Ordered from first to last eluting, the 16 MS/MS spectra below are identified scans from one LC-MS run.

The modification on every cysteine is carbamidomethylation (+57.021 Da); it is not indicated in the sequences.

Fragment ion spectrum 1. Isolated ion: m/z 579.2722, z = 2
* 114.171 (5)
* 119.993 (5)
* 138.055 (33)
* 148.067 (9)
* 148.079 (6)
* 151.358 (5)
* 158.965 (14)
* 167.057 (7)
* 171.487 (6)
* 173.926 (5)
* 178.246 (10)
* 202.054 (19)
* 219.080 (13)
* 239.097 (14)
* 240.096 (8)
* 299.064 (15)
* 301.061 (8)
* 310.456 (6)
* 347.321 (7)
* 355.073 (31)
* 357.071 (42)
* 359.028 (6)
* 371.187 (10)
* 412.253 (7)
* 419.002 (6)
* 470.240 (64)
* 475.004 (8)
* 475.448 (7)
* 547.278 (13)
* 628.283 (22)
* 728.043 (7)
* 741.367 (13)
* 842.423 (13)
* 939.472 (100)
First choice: AM(+15.99)PTIGHGSDR, 90%
Mods: oxidation on M2
Calculated mass: 1156.5295 Da
Precursor mass error: +0.3 ppm
Share of listed intensity explained: 46%
Cleavages seen: 4 of 10
Organism: Caenorhabditis elegans
Measured neutral mass: 1156.530 Da
Fragment ions: b2 (219.08), y7++ (371.19), y9++ (470.24), prec-CH4SO++ (547.28), y6 (628.28), y7 (741.37), y8 (842.42), y9 (939.47)

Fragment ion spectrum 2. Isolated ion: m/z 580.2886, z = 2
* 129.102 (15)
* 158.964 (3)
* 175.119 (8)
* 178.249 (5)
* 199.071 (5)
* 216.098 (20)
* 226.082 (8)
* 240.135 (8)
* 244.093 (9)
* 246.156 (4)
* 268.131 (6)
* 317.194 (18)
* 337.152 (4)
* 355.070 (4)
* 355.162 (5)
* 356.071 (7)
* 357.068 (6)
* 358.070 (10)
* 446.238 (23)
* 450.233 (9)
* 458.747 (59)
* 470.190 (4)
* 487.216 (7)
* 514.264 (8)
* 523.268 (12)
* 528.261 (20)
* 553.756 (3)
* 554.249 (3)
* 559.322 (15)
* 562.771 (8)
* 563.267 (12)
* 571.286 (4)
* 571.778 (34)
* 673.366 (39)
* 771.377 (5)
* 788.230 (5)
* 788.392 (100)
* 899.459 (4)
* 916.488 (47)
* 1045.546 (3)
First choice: NEKDNLEAAR, 99%
Mods: none
Calculated mass: 1158.5629 Da
Precursor mass error: -0.2 ppm
Share of listed intensity explained: 77%
Cleavages seen: 9 of 9
Organism: Caenorhabditis elegans
Measured neutral mass: 1158.563 Da
Fragment ions: y1 (175.12), a2 (216.10), b2-H2O (226.08), b2 (244.09), y2 (246.16), y3 (317.19), b3-NH3 (355.16), y4 (446.24), y8-NH3++ (450.23), y8++ (458.75), b4-NH3 (470.19), b4 (487.22), y9-H2O++ (514.26), y9++ (523.27), y5 (559.32), prec-H2O++ (571.29), prec-NH3++ (571.78), y6 (673.37), y7 (788.39), y8-NH3 (899.46), y8 (916.49)

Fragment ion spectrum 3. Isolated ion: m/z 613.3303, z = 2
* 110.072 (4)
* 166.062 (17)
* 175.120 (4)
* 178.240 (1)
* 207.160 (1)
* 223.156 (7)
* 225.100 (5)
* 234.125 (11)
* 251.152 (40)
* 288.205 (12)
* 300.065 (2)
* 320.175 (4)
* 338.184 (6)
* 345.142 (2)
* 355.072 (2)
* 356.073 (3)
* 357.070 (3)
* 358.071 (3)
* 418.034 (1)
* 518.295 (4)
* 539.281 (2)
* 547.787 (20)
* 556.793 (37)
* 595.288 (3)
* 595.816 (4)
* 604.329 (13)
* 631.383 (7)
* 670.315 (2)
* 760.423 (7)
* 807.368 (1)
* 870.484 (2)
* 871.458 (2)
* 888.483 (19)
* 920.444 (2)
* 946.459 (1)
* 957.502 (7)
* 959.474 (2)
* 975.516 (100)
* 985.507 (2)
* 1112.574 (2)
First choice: IHSQEITELR, 99%
Mods: none
Calculated mass: 1224.6463 Da
Precursor mass error: -0.2 ppm
Share of listed intensity explained: 84%
Cleavages seen: 8 of 9
Organism: Caenorhabditis elegans
Measured neutral mass: 1224.646 Da
Fragment ions: H immonium (110.07), y1 (175.12), a2 (223.16), int(HS) (225.10), b2 (251.15), y2 (288.21), b3-H2O (320.18), b3 (338.18), int(SQE) (345.14), y4 (518.30), y9-H2O++ (547.79), y9++ (556.79), b5 (595.29), prec-H2O++ (604.33), y5 (631.38), y6 (760.42), y7-NH3 (871.46), y7 (888.48), b8-H2O (920.44), y8-H2O (957.50), y8 (975.52), y9 (1112.57)

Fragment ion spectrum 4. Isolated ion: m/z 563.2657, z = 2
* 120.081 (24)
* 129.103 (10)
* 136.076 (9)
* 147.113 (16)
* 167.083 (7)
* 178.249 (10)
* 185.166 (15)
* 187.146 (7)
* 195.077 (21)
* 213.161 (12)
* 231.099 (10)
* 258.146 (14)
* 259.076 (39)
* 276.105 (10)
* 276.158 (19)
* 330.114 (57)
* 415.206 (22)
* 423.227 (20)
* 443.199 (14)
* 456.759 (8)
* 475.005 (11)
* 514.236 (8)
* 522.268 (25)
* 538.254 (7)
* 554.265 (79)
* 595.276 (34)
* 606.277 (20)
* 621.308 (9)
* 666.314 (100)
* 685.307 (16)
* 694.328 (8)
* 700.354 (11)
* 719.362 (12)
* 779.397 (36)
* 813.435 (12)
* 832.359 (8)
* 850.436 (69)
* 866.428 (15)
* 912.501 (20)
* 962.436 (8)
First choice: QM(+15.99)AIAGDFEK, 99%
Mods: oxidation on M2
Calculated mass: 1124.5172 Da
Precursor mass error: -0.3 ppm
Share of listed intensity explained: 67%
Cleavages seen: 8 of 9
Organism: Caenorhabditis elegans
Measured neutral mass: 1124.517 Da
Fragment ions: F immonium (120.08), y1-H2O (129.10), y1 (147.11), y2-H2O (258.15), b2-NH3 (259.08), b2 (276.11), y2 (276.16), b3-NH3 (330.11), y3 (423.23), b4-NH3 (443.20), b5-NH3 (514.24), y4 (538.25), prec-H2O++ (554.27), y5 (595.28), y6 (666.31), b7-H2O (685.31), y7 (779.40), y8 (850.44)

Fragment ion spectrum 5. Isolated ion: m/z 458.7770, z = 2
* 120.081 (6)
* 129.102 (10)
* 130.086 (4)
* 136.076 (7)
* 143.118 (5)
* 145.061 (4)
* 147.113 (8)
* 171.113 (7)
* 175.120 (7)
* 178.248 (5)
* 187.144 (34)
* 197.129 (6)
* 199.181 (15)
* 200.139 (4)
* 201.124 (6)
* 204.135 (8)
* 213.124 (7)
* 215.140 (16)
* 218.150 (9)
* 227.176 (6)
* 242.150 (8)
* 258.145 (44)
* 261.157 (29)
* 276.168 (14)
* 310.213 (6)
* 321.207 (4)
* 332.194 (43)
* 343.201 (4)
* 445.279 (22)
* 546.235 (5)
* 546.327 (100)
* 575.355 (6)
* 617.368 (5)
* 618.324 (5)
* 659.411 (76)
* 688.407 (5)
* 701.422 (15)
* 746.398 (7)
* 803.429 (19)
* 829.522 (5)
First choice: SGLITIAGGK, 99%
Mods: none
Calculated mass: 915.5389 Da
Precursor mass error: +0.6 ppm
Share of listed intensity explained: 77%
Cleavages seen: 9 of 9
Organism: Caenorhabditis elegans
Measured neutral mass: 915.539 Da
Fragment ions: y1-H2O (129.10), y1-NH3 (130.09), int(GL-CO) (143.12), b2 (145.06), y1 (147.11), int(GL) (171.11), int(IT-CO) (187.14), int(IT-H2O) (197.13), int(LI-CO) (199.18), y2 (204.14), int(IT) (215.14), int(LI) (227.18), int(IAG) (242.15), b3 (258.15), y3 (261.16), y7-H2O++ (321.21), y4 (332.19), int(TIAG) (343.20), y5 (445.28), y6 (546.33), y7 (659.41), y9 (829.52)

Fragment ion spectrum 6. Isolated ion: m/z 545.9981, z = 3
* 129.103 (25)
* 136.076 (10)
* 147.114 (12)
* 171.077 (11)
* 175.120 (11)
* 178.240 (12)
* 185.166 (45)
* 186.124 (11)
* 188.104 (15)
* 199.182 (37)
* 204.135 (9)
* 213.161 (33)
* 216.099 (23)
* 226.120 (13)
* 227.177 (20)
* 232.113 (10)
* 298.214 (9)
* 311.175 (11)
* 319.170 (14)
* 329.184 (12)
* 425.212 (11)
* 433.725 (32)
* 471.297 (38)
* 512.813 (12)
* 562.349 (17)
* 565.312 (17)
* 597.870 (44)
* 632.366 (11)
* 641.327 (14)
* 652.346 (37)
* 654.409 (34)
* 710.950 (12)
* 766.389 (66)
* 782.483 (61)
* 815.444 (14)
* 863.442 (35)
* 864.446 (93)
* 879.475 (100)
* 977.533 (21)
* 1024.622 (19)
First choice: NTLIAVGGKPTIPNIK, 99%
Mods: none
Calculated mass: 1634.9719 Da
Precursor mass error: +0.3 ppm
Share of listed intensity explained: 33%
Cleavages seen: 8 of 15
Organism: Caenorhabditis elegans
Measured neutral mass: 1634.972 Da
Fragment ions: y1-H2O (129.10), y1 (147.11), a2 (188.10), b2 (216.10), int(LIA) (298.21), b3-H2O (311.18), b3 (329.18), y4 (471.30), y10++ (512.81), y11++ (562.35), y12++ (597.87), y13++ (654.41), y14++ (710.95), y7 (782.48), y10 (1024.62)

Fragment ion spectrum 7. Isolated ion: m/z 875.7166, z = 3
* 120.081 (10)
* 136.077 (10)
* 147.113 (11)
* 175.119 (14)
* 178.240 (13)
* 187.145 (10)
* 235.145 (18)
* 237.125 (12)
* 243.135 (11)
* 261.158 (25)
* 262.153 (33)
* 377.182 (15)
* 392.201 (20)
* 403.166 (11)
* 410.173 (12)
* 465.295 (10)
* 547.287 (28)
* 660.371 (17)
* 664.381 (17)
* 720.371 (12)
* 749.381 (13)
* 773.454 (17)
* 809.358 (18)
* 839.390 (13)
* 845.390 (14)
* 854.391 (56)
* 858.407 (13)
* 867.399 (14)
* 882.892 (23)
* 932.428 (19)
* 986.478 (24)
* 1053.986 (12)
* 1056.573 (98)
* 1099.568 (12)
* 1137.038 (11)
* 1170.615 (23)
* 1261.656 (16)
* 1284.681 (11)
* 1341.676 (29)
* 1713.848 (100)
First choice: GSNTCELVFDNCEIHESQIMGGK, 90%
Mods: only the fixed ones
Calculated mass: 2624.1305 Da
Precursor mass error: -1.0 ppm
Share of listed intensity explained: 22%
Cleavages seen: 9 of 22
Organism: Caenorhabditis elegans
Measured neutral mass: 2624.128 Da
Fragment ions: F immonium (120.08), y1 (147.11), y3 (261.16), y4 (392.20), int(CEL) (403.17), y7 (720.37), y14++ (809.36), y15++ (882.89), y16++ (932.43), y9 (986.48), y10 (1099.57)

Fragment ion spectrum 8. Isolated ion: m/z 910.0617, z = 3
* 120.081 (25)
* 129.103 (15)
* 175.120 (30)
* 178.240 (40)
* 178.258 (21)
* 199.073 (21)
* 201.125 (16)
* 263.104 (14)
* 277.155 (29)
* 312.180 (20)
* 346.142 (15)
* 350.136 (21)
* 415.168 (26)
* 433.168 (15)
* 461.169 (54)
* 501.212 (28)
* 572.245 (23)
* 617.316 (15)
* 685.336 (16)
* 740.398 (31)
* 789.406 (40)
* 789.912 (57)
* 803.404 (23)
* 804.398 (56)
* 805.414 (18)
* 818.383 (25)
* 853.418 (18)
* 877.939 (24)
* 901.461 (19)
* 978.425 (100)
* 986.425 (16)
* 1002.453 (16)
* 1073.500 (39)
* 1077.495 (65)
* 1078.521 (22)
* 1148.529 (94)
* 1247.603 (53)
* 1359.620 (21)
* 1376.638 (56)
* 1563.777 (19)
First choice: ESFDVGM(+15.99)NENNVEVAVCNSTGFHR, 90%
Mods: oxidation on M7
Calculated mass: 2727.1653 Da
Precursor mass error: -0.8 ppm
Share of listed intensity explained: 50%
Cleavages seen: 9 of 23
Organism: Caenorhabditis elegans
Measured neutral mass: 2727.163 Da
Fragment ions: F immonium (120.08), y1 (175.12), b2-H2O (199.07), int(FD) (263.10), y2 (312.18), b3-H2O (346.14), int(SFD) (350.14), b4-H2O (461.17), y5 (617.32), y7 (818.38), y8 (978.43), y9 (1077.50), y10 (1148.53), y11 (1247.60), y12-NH3 (1359.62), y12 (1376.64)

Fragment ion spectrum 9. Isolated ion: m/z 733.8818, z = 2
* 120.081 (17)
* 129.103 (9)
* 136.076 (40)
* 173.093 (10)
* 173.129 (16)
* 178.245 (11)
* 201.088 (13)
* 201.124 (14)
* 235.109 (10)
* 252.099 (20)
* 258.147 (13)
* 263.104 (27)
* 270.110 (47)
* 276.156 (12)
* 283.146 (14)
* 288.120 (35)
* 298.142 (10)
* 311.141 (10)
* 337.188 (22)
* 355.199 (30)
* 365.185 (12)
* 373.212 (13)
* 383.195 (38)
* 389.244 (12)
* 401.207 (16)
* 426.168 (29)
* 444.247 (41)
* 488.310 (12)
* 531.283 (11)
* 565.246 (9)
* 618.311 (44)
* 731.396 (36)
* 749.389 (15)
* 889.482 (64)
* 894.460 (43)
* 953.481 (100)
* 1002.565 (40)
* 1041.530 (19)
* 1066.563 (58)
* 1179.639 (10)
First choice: EASIIGFNM(+15.99)VLEK, 99%
Mods: oxidation on M9
Calculated mass: 1465.7487 Da
Precursor mass error: +0.3 ppm
Share of listed intensity explained: 56%
Cleavages seen: 8 of 12
Organism: Caenorhabditis elegans
Measured neutral mass: 1465.749 Da
Fragment ions: F immonium (120.08), y1-H2O (129.10), a2 (173.09), int(SI-CO) (173.13), b2 (201.09), int(SI) (201.12), y2-H2O (258.15), b3-H2O (270.11), y2 (276.16), b3 (288.12), a4 (373.21), b4-H2O (383.20), y3 (389.24), b4 (401.21), y4 (488.31), y6 (749.39), y8-CH4SO (889.48), y8 (953.48), y9-CH4SO (1002.57), y9 (1066.56), y10 (1179.64)

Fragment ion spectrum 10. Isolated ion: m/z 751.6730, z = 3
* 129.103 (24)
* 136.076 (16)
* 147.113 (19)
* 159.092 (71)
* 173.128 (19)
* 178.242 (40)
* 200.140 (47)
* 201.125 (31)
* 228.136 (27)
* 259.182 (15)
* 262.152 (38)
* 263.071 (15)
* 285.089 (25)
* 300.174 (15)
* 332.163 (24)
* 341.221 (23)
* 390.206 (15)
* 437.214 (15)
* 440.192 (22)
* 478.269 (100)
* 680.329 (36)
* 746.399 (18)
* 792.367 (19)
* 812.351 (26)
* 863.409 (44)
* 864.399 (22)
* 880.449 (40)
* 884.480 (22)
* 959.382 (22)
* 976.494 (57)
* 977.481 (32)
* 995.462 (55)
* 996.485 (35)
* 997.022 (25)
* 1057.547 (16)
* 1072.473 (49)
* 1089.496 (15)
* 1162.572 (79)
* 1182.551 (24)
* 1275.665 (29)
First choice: KYEFEDM(+15.99)LWDSLSDPYAK, 90%
Mods: oxidation on M7
Calculated mass: 2251.9984 Da
Precursor mass error: -0.5 ppm
Share of listed intensity explained: 47%
Cleavages seen: 8 of 17
Organism: Caenorhabditis elegans
Measured neutral mass: 2251.997 Da
Fragment ions: y1-H2O (129.10), Y immonium (136.08), y1 (147.11), W immonium (159.09), y2-H2O (200.14), y2-NH3 (201.13), int(DM(+15.99)) (263.07), int(LW) (300.17), int(PYA) (332.16), y4 (478.27), y6 (680.33), b6 (812.35), y8 (880.45), b7 (959.38), y9 (995.46), b8 (1072.47)

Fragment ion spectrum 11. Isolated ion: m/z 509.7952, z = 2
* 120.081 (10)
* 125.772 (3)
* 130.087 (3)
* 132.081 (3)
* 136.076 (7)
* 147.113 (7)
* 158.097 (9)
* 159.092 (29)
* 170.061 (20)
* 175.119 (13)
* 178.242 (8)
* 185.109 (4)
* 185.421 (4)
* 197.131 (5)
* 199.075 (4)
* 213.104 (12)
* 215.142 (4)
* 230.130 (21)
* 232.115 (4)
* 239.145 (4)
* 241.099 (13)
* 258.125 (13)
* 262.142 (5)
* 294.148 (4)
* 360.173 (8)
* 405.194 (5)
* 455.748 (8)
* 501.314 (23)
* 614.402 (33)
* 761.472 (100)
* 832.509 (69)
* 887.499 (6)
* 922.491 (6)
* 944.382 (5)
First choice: WAFLNVLR, 99%
Mods: none
Calculated mass: 1017.5760 Da
Precursor mass error: -0.1 ppm
Share of listed intensity explained: 67%
Cleavages seen: 5 of 7
Organism: Caenorhabditis elegans
Measured neutral mass: 1017.576 Da
Fragment ions: F immonium (120.08), W immonium (159.09), y1 (175.12), a2 (230.13), b2 (258.13), b3 (405.19), y4 (501.31), y5 (614.40), y6 (761.47), y7 (832.51)

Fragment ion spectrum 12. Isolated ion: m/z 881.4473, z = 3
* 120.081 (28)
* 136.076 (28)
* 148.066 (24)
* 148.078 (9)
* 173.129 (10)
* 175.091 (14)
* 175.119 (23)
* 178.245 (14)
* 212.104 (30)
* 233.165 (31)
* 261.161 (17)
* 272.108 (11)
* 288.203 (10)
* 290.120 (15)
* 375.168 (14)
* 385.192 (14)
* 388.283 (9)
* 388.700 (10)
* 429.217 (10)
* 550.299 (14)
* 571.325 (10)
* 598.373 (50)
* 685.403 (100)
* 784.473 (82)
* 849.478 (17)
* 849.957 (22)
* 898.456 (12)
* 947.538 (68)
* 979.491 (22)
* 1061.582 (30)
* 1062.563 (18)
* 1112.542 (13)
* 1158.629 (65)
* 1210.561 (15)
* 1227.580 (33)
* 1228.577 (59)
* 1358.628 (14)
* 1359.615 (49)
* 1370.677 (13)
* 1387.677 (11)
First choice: LFAGSFEGAVLYDNPNYVSPNVIR, 99%
Mods: none
Calculated mass: 2641.3177 Da
Precursor mass error: +0.9 ppm
Share of listed intensity explained: 60%
Cleavages seen: 12 of 23
Organism: Caenorhabditis elegans
Measured neutral mass: 2641.320 Da
Fragment ions: F immonium (120.08), Y immonium (136.08), y1 (175.12), int(NP) (212.10), a2 (233.17), b2 (261.16), y2 (288.20), int(PNY) (375.17), y5 (598.37), y6 (685.40), y7 (784.47), y8 (947.54), b10 (979.49), y9 (1061.58), y10 (1158.63), b13 (1370.68), y12 (1387.68)

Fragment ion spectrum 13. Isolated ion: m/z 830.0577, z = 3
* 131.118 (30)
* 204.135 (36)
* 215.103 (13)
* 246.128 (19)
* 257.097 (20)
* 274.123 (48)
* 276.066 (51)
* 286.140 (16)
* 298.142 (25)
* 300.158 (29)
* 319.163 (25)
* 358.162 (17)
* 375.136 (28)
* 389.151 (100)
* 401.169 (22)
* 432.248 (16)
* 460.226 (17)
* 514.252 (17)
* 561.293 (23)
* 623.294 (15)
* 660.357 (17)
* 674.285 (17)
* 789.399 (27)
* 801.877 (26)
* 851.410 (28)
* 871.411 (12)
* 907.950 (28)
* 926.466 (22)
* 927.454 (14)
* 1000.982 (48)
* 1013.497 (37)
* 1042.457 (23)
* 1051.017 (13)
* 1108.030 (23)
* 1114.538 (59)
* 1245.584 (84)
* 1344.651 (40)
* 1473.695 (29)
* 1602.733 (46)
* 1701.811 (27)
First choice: LCDVGEIVEEVMTSHEVELDGK, 99%
Mods: only the fixed ones
Calculated mass: 2487.1509 Da
Precursor mass error: +0.1 ppm
Share of listed intensity explained: 86%
Cleavages seen: 18 of 21
Organism: Caenorhabditis elegans
Measured neutral mass: 2487.151 Da
Fragment ions: y2 (204.14), int(DV) (215.10), a2 (246.13), b2 (274.12), int(CD) (276.07), int(VGE) (286.14), int(GEI) (300.16), y3 (319.16), int(VEE) (358.16), int(CDV) (375.14), b3 (389.15), int(DVGE) (401.17), y4 (432.25), y5 (561.29), y11++ (623.29), y6 (660.36), b6 (674.29), y7 (789.40), y14++ (801.88), y15++ (851.41), y16++ (907.95), y8 (926.47), y18++ (1000.98), y9 (1013.50), y20++ (1108.03), y10 (1114.54), y11 (1245.58), y12 (1344.65), y13 (1473.70), y14 (1602.73), y15 (1701.81)

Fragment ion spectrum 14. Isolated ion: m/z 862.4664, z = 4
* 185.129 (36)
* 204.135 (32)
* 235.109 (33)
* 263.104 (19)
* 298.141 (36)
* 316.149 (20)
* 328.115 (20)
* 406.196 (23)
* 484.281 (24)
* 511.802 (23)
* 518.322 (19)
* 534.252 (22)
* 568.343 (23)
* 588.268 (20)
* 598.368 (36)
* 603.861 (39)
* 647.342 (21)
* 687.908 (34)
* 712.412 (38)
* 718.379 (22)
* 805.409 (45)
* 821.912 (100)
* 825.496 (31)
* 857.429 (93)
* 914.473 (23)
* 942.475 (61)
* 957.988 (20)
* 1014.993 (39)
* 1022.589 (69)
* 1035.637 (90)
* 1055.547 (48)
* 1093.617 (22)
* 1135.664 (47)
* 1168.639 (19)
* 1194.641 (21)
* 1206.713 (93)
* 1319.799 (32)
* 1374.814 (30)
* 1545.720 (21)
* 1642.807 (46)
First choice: LAVAELKPEAIALVDSIAPDDFILHSALGASDGK, 99%
Mods: none
Calculated mass: 3445.8345 Da
Precursor mass error: +0.6 ppm
Share of listed intensity explained: 74%
Cleavages seen: 18 of 33
Organism: Caenorhabditis elegans
Measured neutral mass: 3445.836 Da
Fragment ions: b2 (185.13), y2 (204.14), int(DF-CO) (235.11), int(DF) (263.10), int(PEA) (298.14), int(DSI) (316.15), int(PDD) (328.12), y4 (406.20), b5 (484.28), b10++ (511.80), y6 (534.25), b11++ (568.34), int(PDDFI) (588.27), b12++ (603.86), y7 (647.34), y8 (718.38), y9 (805.41), y16++ (821.91), y17++ (857.43), y10 (942.48), y20++ (1014.99), b10 (1022.59), y11 (1055.55), b11 (1135.66), y12 (1168.64), b12 (1206.71), b13 (1319.80), y16 (1642.81)

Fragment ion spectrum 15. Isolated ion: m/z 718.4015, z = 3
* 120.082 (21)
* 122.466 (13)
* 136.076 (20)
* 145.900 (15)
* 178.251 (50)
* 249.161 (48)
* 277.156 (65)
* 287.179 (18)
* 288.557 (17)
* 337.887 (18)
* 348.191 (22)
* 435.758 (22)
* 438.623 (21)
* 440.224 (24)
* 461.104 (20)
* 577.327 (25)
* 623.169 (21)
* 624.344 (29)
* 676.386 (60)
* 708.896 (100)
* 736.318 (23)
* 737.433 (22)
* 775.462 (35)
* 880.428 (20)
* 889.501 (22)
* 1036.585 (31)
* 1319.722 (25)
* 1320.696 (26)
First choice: LYYLALPPSVFNVVSTELK, 99%
Mods: none
Calculated mass: 2152.1820 Da
Precursor mass error: +0.3 ppm
Share of listed intensity explained: 66%
Cleavages seen: 10 of 18
Organism: Caenorhabditis elegans
Measured neutral mass: 2152.183 Da
Fragment ions: F immonium (120.08), Y immonium (136.08), a2 (249.16), b2 (277.16), int(YLA) (348.19), b3 (440.22), y5 (577.33), b5 (624.34), y6 (676.39), y13++ (708.90), b6 (737.43), y7 (775.46), y8 (889.50), y9 (1036.59), y12 (1319.72)

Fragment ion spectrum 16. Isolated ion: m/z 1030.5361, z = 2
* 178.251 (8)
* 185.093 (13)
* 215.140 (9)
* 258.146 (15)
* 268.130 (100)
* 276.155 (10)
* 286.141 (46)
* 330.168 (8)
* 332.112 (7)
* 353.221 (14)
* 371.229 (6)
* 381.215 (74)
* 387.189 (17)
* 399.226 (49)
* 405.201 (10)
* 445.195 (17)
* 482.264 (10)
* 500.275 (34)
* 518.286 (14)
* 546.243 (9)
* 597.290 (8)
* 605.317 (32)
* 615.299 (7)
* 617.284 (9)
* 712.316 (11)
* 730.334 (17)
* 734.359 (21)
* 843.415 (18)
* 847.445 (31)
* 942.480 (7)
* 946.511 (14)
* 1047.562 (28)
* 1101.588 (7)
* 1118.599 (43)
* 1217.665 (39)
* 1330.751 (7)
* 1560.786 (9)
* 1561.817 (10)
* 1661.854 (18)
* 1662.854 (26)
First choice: (+42.01)-AATITDDIVATVLESIEEK, 99%
Mods: acetylation on the N-terminus
Calculated mass: 2059.0572 Da
Precursor mass error: +0.2 ppm
Share of listed intensity explained: 92%
Cleavages seen: 16 of 18
Organism: Caenorhabditis elegans
Measured neutral mass: 2059.058 Da
Fragment ions: b2 (185.09), int(TI) (215.14), a3 (258.15), b3-H2O (268.13), y2 (276.16), b3 (286.14), int(ITD) (330.17), int(TDD) (332.11), a4 (371.23), b4-H2O (381.22), y3-H2O (387.19), b4 (399.23), y3 (405.20), int(ITDD) (445.20), b5-H2O (482.26), b5 (500.28), y4 (518.29), b6-H2O (597.29), y5 (605.32), b6 (615.30), b7-H2O (712.32), b7 (730.33), y6 (734.36), b8 (843.42), y7 (847.45), b9 (942.48), y8 (946.51), y9 (1047.56), y10 (1118.60), y11 (1217.67), y12 (1330.75), y15 (1661.85), y15 13C (1662.85)

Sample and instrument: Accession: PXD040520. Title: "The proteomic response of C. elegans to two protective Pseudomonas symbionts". The sample was sourced from Caenorhabditis elegans. About 1,500 worms per replicate were lysed with SDS/guanidinium buffer, sonicated with glass beads, reduced, alkylated and digested by SP3. Label-free DDA HCD nanoLC-MS/MS used a 2 h gradient on a 50 cm C18 column with an Orbitrap Fusion Lumos. Sample conditions: material: whole body; genotype: wild type; treatment: Pseudomonas lurida MYb11; time: 12 h post L4 (young adult); medium: peptone-free medium plates. Protease for the digest: trypsin. Acquired on Orbitrap Fusion Lumos with HCD.